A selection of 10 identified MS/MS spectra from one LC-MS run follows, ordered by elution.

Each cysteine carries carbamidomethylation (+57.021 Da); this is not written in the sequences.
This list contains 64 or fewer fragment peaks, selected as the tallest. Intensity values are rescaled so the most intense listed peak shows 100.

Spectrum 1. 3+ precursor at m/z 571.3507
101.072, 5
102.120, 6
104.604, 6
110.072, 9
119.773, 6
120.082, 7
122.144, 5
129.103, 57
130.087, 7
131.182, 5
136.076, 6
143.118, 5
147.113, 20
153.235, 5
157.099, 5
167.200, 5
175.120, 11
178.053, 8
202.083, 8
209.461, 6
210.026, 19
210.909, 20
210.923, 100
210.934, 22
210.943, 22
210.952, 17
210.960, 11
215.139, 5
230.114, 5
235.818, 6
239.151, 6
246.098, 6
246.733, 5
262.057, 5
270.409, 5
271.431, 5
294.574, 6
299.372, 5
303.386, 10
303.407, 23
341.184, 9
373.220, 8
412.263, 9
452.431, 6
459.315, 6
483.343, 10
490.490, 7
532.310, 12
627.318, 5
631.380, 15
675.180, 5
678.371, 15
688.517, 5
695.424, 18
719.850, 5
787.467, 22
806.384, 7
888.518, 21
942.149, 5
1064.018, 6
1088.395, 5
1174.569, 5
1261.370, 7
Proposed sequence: VRVKPDKTGVVTQGVK as its M+1 isotope [90%]
Calculated monoisotopic mass: 1710.0152 Da | Source protein: Electron transfer flavoprotein subunit beta (Etfb, Q8MR58)
Peaks accounted for:
| m/z | ion |
|---|---|
| 147.11 | y1 |
| 532.31 | y5 |
| 631.38 | y6 |
| 787.47 | y8 |
| 888.52 | y9 |
| 483.34 | b4 |
| 695.42 | b6 |
| 412.26 | b7^2+ |
| 129.10 | y1-H2O |
| 130.09 | y1-NH3 |
| 239.15 | b2-NH3 |
| 101.07 | imm Q |

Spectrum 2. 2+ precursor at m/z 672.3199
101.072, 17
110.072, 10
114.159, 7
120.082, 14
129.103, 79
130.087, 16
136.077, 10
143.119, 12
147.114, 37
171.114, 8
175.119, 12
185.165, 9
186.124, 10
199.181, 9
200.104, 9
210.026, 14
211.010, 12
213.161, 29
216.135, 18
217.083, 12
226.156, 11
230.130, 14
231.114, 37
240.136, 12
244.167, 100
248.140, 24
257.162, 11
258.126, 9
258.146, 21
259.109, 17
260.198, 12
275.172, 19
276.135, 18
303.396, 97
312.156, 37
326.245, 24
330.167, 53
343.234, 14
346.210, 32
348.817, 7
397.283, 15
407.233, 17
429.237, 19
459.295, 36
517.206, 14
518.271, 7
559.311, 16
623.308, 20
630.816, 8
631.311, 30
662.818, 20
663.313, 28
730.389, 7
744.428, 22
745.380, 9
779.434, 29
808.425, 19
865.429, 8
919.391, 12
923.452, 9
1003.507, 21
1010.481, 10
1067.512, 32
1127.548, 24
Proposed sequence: QFGSDGKTDM[Oxidation]LK as its M+1 isotope [90%]
Calculated monoisotopic mass: 1341.6235 Da | Source protein: ATP synthase-coupling factor 6, mitochondrial (ATPsynCF6, Q24407)
Peaks accounted for:
| m/z | ion |
|---|---|
| 147.11 | y1 |
| 260.20 | y2 |
| 407.23 | y3 |
| 623.31 | y5 |
| 808.43 | y7 |
| 923.45 | y8 |
| 1010.48 | y9 |
| 1067.51 | y10 |
| 276.14 | b2 |
| 129.10 | y1-H2O |
| 130.09 | y1-NH3 |
| 343.23 | y3-CH4SO |
| 559.31 | y5-CH4SO |
| 744.43 | y7-CH4SO |
| 1003.51 | y10-CH4SO |
| 258.13 | b2-H2O |
| 259.11 | b2-NH3 |
| 517.21 | b5-H2O |
| 101.07 | a1 |
| 248.14 | a2 |
| 662.82 | prec-H2O^2+ |
| 663.31 | prec-NH3^2+ |
| 120.08 | imm F |

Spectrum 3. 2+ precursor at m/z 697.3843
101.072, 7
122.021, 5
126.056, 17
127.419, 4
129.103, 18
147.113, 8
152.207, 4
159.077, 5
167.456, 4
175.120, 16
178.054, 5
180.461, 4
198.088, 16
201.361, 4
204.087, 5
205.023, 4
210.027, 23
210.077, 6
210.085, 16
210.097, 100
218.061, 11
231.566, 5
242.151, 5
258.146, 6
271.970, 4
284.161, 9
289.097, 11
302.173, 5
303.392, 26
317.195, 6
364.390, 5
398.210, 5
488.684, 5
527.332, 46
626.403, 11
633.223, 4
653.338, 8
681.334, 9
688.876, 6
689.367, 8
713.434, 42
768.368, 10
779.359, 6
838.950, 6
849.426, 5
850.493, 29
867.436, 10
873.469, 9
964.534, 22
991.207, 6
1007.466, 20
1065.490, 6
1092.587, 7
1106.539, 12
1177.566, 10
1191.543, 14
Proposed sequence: STLQNHSVPIAAR [99%]
Calculated monoisotopic mass: 1392.7474 Da | Error: +4.8 ppm | Source protein: Farnesyl pyrophosphate synthase (Fpps, Q7KN61)
Peaks accounted for:
| m/z | ion |
|---|---|
| 175.12 | y1 |
| 317.20 | y3 |
| 527.33 | y5 |
| 626.40 | y6 |
| 713.43 | y7 |
| 850.49 | y8 |
| 964.53 | y9 |
| 1092.59 | y10 |
| 302.17 | b3 |
| 681.33 | b6 |
| 768.37 | b7 |
| 867.44 | b8 |
| 284.16 | b3-H2O |
| 849.43 | b8-H2O |
| 653.34 | a6 |
| 688.88 | prec-NH3^2+ |
| 101.07 | imm Q |

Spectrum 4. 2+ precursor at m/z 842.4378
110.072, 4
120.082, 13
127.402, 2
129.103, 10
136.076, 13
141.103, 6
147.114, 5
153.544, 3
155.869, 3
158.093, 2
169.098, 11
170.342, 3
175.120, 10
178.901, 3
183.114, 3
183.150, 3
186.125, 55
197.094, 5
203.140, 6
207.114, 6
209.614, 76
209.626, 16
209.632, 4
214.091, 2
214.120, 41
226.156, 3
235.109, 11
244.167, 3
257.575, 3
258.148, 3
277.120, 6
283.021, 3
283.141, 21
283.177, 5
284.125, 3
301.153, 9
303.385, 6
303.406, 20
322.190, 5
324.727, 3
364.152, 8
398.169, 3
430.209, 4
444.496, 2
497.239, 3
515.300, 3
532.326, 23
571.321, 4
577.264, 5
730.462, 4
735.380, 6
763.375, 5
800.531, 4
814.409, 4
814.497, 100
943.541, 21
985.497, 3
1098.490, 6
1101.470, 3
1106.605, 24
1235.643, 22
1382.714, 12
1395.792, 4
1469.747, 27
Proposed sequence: NVSFEYEPGKPIFR as its M+1 isotope [99%]
Calculated monoisotopic mass: 1681.8464 Da
Peaks accounted for:
| m/z | ion |
|---|---|
| 175.12 | y1 |
| 322.19 | y2 |
| 532.33 | y4 |
| 814.50 | y7 |
| 943.54 | y8 |
| 1106.61 | y9 |
| 1235.64 | y10 |
| 1382.71 | y11 |
| 1469.75 | y12 |
| 735.38 | y12^2+ |
| 214.12 | b2 |
| 301.15 | b3 |
| 577.26 | b5 |
| 158.09 | y1-NH3 |
| 515.30 | y4-NH3 |
| 197.09 | b2-NH3 |
| 283.14 | b3-H2O |
| 284.13 | b3-NH3 |
| 430.21 | b4-H2O |
| 186.13 | a2 |
| 207.11 | SF-CO internal |
| 226.16 | KP internal |
| 235.11 | SF internal |
| 277.12 | FE internal |
| 283.18 | PGK internal |
| 364.15 | SFE internal |
| 120.08 | imm F |
| 136.08 | imm Y |

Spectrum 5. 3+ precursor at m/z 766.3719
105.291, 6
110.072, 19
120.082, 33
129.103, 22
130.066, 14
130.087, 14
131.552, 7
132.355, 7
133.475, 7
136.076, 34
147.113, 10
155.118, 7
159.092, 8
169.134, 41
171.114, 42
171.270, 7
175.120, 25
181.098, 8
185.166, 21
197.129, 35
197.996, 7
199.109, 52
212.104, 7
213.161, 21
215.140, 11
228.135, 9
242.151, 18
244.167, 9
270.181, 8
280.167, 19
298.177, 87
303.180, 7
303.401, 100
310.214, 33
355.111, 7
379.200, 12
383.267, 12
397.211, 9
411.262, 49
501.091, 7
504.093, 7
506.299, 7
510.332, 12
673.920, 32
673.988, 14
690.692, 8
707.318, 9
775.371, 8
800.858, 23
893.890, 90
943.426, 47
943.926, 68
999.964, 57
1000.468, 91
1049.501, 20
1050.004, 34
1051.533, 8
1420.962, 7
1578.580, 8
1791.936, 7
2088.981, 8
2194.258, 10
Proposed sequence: TPVLVGEYLNGEREWMSCR as its M+1 isotope [90%]
Calculated monoisotopic mass: 2295.0776 Da | Source protein: Large ribosomal subunit protein mL43 (mRpL43, Q9W1L1)
Peaks accounted for:
| m/z | ion |
|---|---|
| 175.12 | y1 |
| 800.86 | y12^2+ |
| 893.89 | y14^2+ |
| 943.43 | y15^2+ |
| 999.96 | y16^2+ |
| 1049.50 | y17^2+ |
| 199.11 | b2 |
| 298.18 | b3 |
| 411.26 | b4 |
| 510.33 | b5 |
| 181.10 | b2-H2O |
| 280.17 | b3-H2O |
| 171.11 | a2 |
| 270.18 | a3 |
| 383.27 | a4 |
| 169.13 | PV-CO internal |
| 185.17 | VL-CO internal |
| 197.13 | PV internal |
| 213.16 | VL internal |
| 228.14 | LN internal |
| 310.21 | PVL internal |
| 136.08 | imm Y |
| 159.09 | imm W |
| 943.93 | y15^2+ iso1 |
| 1000.47 | y16^2+ iso1 |
| 1050.00 | y17^2+ iso1 |

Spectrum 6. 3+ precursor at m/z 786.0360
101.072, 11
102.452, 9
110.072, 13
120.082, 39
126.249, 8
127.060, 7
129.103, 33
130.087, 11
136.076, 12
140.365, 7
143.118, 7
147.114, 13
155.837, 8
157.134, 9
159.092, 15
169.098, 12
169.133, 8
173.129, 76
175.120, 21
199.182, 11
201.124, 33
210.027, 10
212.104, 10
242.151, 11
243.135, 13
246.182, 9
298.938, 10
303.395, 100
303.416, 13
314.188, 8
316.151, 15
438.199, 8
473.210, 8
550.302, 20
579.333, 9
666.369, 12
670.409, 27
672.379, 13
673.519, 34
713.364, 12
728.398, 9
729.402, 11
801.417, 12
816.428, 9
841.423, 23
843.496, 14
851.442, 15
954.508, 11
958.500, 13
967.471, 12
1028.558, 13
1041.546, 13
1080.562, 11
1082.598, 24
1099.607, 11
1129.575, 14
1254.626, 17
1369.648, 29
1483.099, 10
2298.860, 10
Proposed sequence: ENEGGQVDAPTESSIQYFLDR as its M+1 isotope [90%]
Calculated monoisotopic mass: 2354.0662 Da | Source protein: [Pyruvate dehydrogenase (acetyl-transferring)] kinase, mitochondrial (Pdk, P91622)
Peaks accounted for:
| m/z | ion |
|---|---|
| 175.12 | y1 |
| 550.30 | y4 |
| 713.36 | y5 |
| 841.42 | y6 |
| 954.51 | y7 |
| 1041.55 | y8 |
| 101.07 | imm Q |
| 120.08 | imm F |
| 136.08 | imm Y |

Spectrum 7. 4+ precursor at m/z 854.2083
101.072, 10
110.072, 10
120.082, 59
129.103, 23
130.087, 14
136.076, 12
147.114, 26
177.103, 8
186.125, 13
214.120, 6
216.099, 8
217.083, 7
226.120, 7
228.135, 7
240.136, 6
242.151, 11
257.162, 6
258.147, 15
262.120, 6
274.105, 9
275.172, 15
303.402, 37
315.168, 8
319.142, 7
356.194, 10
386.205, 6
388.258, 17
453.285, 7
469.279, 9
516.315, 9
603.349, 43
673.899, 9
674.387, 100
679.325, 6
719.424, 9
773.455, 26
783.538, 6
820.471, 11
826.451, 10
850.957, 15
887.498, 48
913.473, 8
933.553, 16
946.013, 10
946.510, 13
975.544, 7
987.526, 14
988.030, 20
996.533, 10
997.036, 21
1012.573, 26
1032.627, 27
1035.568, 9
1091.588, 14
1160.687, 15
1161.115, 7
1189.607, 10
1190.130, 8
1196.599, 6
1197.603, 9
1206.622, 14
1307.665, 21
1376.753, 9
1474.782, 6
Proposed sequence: AGINILHTLVQSESKGGANTLTDGFNVASQLQK as its M+2 isotope [98%]
Calculated monoisotopic mass: 3410.7794 Da
Peaks accounted for:
| m/z | ion |
|---|---|
| 147.11 | y1 |
| 275.17 | y2 |
| 388.26 | y3 |
| 516.32 | y4 |
| 603.35 | y5 |
| 674.39 | y6 |
| 773.46 | y7 |
| 887.50 | y8 |
| 1091.59 | y10 |
| 1206.62 | y11 |
| 1307.67 | y12 |
| 242.15 | b3 |
| 356.19 | b4 |
| 469.28 | b5 |
| 719.42 | b7 |
| 820.47 | b8 |
| 933.55 | b9 |
| 1032.63 | b10 |
| 1160.69 | b11 |
| 1376.75 | b13 |
| 946.01 | b19^2+ |
| 996.53 | b20^2+ |
| 1161.12 | b23^2+ |
| 913.47 | b27^3+ |
| 129.10 | y1-H2O |
| 130.09 | y1-NH3 |
| 257.16 | y2-H2O |
| 258.15 | y2-NH3 |
| 987.53 | b20-H2O^2+ |
| 101.07 | a2 |
| 186.13 | KG internal |
| 214.12 | NV internal |
| 216.10 | QS internal |
| 217.08 | SE internal |
| 228.14 | IN internal |
| 262.12 | FN internal |
| 274.11 | TDG internal |
| 315.17 | VQS internal |
| 319.14 | GFN internal |
| 386.21 | VASQ internal |
| 110.07 | imm H |
| 120.08 | imm F |
| 946.51 | b19^2+ iso1 |
| 988.03 | b20-H2O^2+ iso1 |
| 997.04 | b20^2+ iso1 |

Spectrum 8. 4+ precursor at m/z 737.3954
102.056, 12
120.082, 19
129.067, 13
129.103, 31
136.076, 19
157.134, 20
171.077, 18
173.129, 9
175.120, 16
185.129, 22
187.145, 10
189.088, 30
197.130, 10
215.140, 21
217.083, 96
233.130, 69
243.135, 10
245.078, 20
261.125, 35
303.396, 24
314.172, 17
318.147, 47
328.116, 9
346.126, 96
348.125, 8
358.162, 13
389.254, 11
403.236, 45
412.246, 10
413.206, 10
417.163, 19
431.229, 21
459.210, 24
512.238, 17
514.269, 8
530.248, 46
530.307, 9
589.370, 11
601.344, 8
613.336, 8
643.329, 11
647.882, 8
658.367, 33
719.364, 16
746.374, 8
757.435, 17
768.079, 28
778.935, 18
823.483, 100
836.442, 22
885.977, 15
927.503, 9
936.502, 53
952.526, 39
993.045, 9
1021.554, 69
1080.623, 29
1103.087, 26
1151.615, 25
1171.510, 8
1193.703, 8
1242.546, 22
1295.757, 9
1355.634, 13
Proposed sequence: TDEIAIPYGITVDFDTLKEPHTVTLR as its M+2 isotope [99%]
Calculated monoisotopic mass: 2943.5230 Da | Source protein: Glycine--tRNA ligase (GlyRS, Q9VUK8)
Peaks accounted for:
| m/z | ion |
|---|---|
| 175.12 | y1 |
| 389.25 | y3 |
| 589.37 | y5 |
| 823.48 | y7 |
| 412.25 | y7^2+ |
| 952.53 | y8 |
| 1080.62 | y9 |
| 1193.70 | y10 |
| 647.88 | y11^2+ |
| 778.94 | y13^2+ |
| 836.44 | y14^2+ |
| 885.98 | y15^2+ |
| 936.50 | y16^2+ |
| 993.05 | y17^2+ |
| 1021.55 | y18^2+ |
| 1103.09 | y19^2+ |
| 1151.62 | y20^2+ |
| 768.08 | y20^3+ |
| 217.08 | b2 |
| 346.13 | b3 |
| 459.21 | b4 |
| 530.25 | b5 |
| 643.33 | b6 |
| 403.24 | y7-H2O^2+ |
| 927.50 | y16-H2O^2+ |
| 328.12 | b3-H2O |
| 512.24 | b5-H2O |
| 189.09 | a2 |
| 157.13 | IA-CO internal |
| 185.13 | IA internal |
| 187.15 | IT-CO internal |
| 197.13 | IT-H2O internal |
| 215.14 | IT internal |
| 233.13 | PY-CO internal |
| 243.14 | EI internal |
| 245.08 | DE internal |
| 261.13 | PY internal |
| 314.17 | EIA internal |
| 318.15 | PYG internal |
| 358.16 | DEI internal |
| 431.23 | IPYG internal |
| 102.06 | imm E |
| 120.08 | imm F |
| 136.08 | imm Y |

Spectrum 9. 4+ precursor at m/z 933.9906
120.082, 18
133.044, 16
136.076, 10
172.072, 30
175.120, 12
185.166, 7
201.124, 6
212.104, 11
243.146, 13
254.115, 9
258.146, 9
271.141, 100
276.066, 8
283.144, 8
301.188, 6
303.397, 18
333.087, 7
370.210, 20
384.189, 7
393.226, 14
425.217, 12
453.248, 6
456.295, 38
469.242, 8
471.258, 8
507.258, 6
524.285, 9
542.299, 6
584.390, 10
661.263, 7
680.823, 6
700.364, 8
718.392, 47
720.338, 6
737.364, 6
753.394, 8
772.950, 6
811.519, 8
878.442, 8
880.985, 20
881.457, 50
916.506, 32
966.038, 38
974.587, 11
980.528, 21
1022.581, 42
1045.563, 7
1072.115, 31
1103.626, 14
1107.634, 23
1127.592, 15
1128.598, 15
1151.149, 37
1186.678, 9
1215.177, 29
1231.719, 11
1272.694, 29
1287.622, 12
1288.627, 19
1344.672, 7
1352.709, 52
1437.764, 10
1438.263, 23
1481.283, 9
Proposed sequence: NGVVTAGTASGICDGASAVIVASEEALKEYNLKPLAR as its M+1 isotope [99%]
Calculated monoisotopic mass: 3730.9200 Da | Source protein: HL08109p (Acaa, Q9VL70)
Peaks accounted for:
| m/z | ion |
|---|---|
| 175.12 | y1 |
| 456.30 | y4 |
| 584.39 | y5 |
| 811.52 | y7 |
| 974.59 | y8 |
| 1103.63 | y9 |
| 1231.72 | y10 |
| 772.95 | y13^2+ |
| 880.99 | y15^2+ |
| 916.51 | y16^2+ |
| 966.04 | y17^2+ |
| 1022.58 | y18^2+ |
| 1072.12 | y19^2+ |
| 1107.63 | y20^2+ |
| 1151.15 | y21^2+ |
| 1186.68 | y22^2+ |
| 1215.18 | y23^2+ |
| 1272.69 | y24^2+ |
| 1352.71 | y25^2+ |
| 1437.76 | y27^2+ |
| 1481.28 | y28^2+ |
| 172.07 | b2 |
| 271.14 | b3 |
| 370.21 | b4 |
| 471.26 | b5 |
| 542.30 | b6 |
| 700.36 | b8 |
| 254.12 | b3-NH3 |
| 453.25 | b5-H2O |
| 524.29 | b6-H2O |
| 753.39 | b9-H2O |
| 243.15 | a3 |
| 201.12 | VT internal |
| 258.15 | KE internal |
| 276.07 | CD internal |
| 333.09 | CDG internal |
| 133.04 | imm C(cam) |
| 136.08 | imm Y |
| 1438.26 | y27^2+ iso1 |

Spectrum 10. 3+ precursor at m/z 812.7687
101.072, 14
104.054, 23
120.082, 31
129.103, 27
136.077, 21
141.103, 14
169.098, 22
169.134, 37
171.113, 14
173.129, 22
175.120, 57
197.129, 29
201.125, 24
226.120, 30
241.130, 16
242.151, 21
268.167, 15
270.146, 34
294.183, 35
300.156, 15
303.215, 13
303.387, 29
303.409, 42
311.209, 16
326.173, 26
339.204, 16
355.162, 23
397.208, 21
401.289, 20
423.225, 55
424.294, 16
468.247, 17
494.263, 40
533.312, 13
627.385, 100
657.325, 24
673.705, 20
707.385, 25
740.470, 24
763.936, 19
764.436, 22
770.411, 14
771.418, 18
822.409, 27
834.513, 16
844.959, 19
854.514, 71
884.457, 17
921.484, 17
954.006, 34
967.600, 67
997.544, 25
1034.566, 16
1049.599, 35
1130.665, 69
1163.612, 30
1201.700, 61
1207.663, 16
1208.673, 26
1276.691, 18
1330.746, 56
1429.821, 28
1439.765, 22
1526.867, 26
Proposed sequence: ISSLQPQELYIELVDFAGEKR as its M+1 isotope [95%]
Calculated monoisotopic mass: 2434.2744 Da
Peaks accounted for:
| m/z | ion |
|---|---|
| 175.12 | y1 |
| 303.22 | y2 |
| 707.39 | y6 |
| 822.41 | y7 |
| 921.48 | y8 |
| 1034.57 | y9 |
| 1163.61 | y10 |
| 1276.69 | y11 |
| 1439.77 | y12 |
| 954.01 | y16^2+ |
| 201.13 | b2 |
| 270.15 | b3-H2O |
| 173.13 | a2 |
| 339.20 | LQP internal |
| 355.16 | PQE internal |
| 468.25 | PQEL internal |
| 101.07 | imm Q |
| 120.08 | imm F |
| 136.08 | imm Y |

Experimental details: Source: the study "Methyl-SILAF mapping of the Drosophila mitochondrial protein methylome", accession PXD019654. Source species: Drosophila melanogaster. The study maps mitochondrial protein methylation in Drosophila larvae using stable isotope labelling of amino acids in flies (methyl-SILAF) on holidic food. These runs appear to test whether folate species contribute methyl groups to proteins: larvae were fed heavy-labelled serine and total lysates were compared with a background run. The protein sample was treated with trypsin for digestion. Fragmentation used: HCD.